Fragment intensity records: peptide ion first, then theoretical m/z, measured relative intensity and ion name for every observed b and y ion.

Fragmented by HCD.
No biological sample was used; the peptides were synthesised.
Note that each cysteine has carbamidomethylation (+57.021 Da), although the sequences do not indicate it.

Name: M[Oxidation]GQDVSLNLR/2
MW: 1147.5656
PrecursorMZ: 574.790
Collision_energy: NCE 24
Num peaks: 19
175.119 88 y1+
205.064 173 b2+
288.203 80 y2+
333.123 332 b3+
402.246 198 y3+
448.150 243 b4+
472.762 78 y8++
501.272 24 y9++
515.330 176 y4+
547.218 334 b5+
602.362 999 y5+
634.250 43 b6+
701.430 303 y6+
747.334 31 b7+
816.457 568 y7+
861.377 16 b8+
944.516 131 y8+
974.461 23 b9+
1001.537 108 y9+

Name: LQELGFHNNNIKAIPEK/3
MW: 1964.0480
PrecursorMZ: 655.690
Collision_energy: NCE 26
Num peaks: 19
147.113 248 y1+
187.108 57 y3++
242.150 458 b2+
276.155 49 y2+
371.193 193 b3+
373.208 389 y3+
557.329 39 y5+
639.352 202 y11++
685.424 76 y6+
712.886 58 y12++
740.389 60 b13++
741.397 434 y13++
797.939 369 y14++
862.460 999 y15++
909.979 42 b16++
926.489 77 y16++
1026.594 52 y9+
1140.637 42 y10+
1280.638 59 b11+

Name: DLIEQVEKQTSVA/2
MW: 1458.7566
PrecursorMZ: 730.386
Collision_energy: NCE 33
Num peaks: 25
189.123 318 y2+
229.118 999 b2+
276.155 38 y3+
342.202 458 b3+
377.203 17 y4+
471.245 181 b4+
478.258 34 b8++
505.262 32 y5+
542.288 104 b9++
592.812 65 b10++
599.304 189 b5+
616.330 8 y11++
633.357 125 y6+
636.328 14 b11++
698.372 202 b6+
762.399 121 y7+
827.415 136 b7+
861.468 77 y8+
955.509 49 b8+
989.526 49 y9+
1083.568 126 b9+
1118.569 82 y10+
1184.616 37 b10+
1231.653 10 y11+
1271.648 49 b11+

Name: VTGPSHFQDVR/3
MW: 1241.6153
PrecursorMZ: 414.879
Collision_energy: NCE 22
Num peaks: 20
175.119 13 y1+
201.123 180 b2+
258.145 1 b3+
259.140 1 y4++
274.187 363 y2+
290.148 3 b6++
332.674 5 y5++
389.214 11 y3+
401.204 36 y6++
444.720 18 y7++
485.225 6 b9++
493.246 113 y8++
517.273 22 y4+
521.757 999 y9++
572.281 839 y10++
664.341 40 y5+
801.400 15 y6+
888.432 14 y7+
969.442 3 b9+
985.485 1 y8+

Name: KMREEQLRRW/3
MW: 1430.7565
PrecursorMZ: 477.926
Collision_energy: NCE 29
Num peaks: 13
205.097 131 y1+
315.695 75 y4++
361.198 52 y2+
379.725 999 y5++
444.246 824 y6++
458.239 457 b7++
508.767 210 y7++
517.299 64 y3+
536.290 97 b8++
545.286 405 b4+
586.818 93 y8++
614.341 135 b9++
674.329 355 b5+

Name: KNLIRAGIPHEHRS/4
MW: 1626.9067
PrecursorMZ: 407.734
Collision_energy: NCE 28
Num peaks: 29
106.050 4 y1+
200.109 17 y3++
243.145 3 b2+
254.793 4 y6+++
262.151 17 y2+
264.630 38 y4++
333.159 16 y5++
356.229 11 b3+
367.561 54 b10+++
381.686 141 y6++
387.207 16 y10+++
399.210 307 y3+
410.575 26 b11+++
424.902 42 y11+++
433.782 129 b8++
456.262 4 b12+++
462.597 193 y12+++
466.738 16 y8++
482.309 83 b9++
500.611 999 y13+++
502.257 20 y9++
528.253 244 y4+
550.838 32 b10++
580.308 7 y10++
636.850 35 y11++
665.311 60 y5+
693.392 7 y12++
762.364 27 y6+
866.557 11 b8+

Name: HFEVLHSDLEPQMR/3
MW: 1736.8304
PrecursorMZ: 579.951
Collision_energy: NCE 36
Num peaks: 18
175.119 322 y1+
285.135 450 b2+
382.198 194 b6++
414.177 167 b3+
425.714 73 b7++
434.218 57 y3+
483.227 361 b8++
513.246 411 b4+
531.271 999 y4+
556.761 199 y9++
604.291 62 b10++
626.330 453 b5+
660.313 177 y5+
773.397 334 y6+
800.893 45 y13++
888.424 295 y7+
975.456 649 y8+
1112.515 95 y9+

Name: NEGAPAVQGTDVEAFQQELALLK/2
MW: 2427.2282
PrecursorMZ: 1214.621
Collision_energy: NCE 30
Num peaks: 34
147.113 121 y1+
244.093 772 b2+
260.197 261 y2+
301.114 999 b3+
372.151 776 b4+
373.281 301 y3+
444.318 331 y4+
469.204 80 b5+
540.241 216 b6+
557.402 206 y5+
639.310 346 b7+
686.445 159 y6+
767.368 162 b8+
814.503 161 y7+
824.390 43 b9+
895.470 64 y16++
942.562 208 y8+
945.004 26 y17++
1029.049 722 y19++
1040.464 38 b11+
1064.568 35 y20++
1089.630 236 y9+
1139.533 41 b12+
1160.667 350 y10+
1268.575 24 b13+
1289.710 388 y11+
1339.612 29 b14+
1388.778 207 y12+
1503.805 201 y13+
1604.853 118 y14+
1661.875 482 y15+
1789.933 226 y16+
1889.001 69 y17+
1960.039 25 y18+

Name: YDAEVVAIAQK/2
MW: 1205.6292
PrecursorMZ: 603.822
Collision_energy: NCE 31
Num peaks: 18
147.113 86 y1+
275.171 149 y2+
279.098 999 b2+
315.203 6 y6++
346.208 452 y3+
350.135 367 b3+
364.737 8 y7++
459.293 253 y4+
479.177 233 b4+
530.330 516 y5+
578.246 77 b5+
629.398 756 y6+
677.314 19 b6+
728.466 578 y7+
748.351 21 b7+
857.509 287 y8+
928.546 509 y9+
1043.573 239 y10+

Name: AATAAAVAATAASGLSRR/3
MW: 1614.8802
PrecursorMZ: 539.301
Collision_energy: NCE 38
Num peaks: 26
143.081 361 b2+
175.119 299 y1+
244.129 458 b3+
315.166 215 b4+
338.198 11 y6++
373.717 58 y7++
386.203 79 b5+
409.236 58 y8++
457.241 17 b6+
459.759 121 y9++
495.278 243 y10++
530.797 667 y11++
580.331 583 y12++
588.358 36 y5+
615.849 813 y13++
651.368 999 y14++
675.390 76 y6+
686.886 492 y15++
737.410 294 y16++
746.427 90 y7+
772.929 38 y17++
817.464 98 y8+
918.512 100 y9+
989.549 63 y10+
1060.586 98 y11+
1159.654 14 y12+

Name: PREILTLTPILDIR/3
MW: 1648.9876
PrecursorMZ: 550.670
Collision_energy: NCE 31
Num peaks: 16
175.119 47 y1+
288.203 431 y2+
355.713 58 b6++
363.729 479 y6++
412.255 61 b7++
414.253 90 y7++
462.779 141 b8++
496.288 64 b4+
516.314 228 y4+
609.372 104 b5+
629.398 138 y5+
710.420 286 b6+
726.451 999 y6+
823.504 324 b7+
827.499 110 y7+
924.551 220 b8+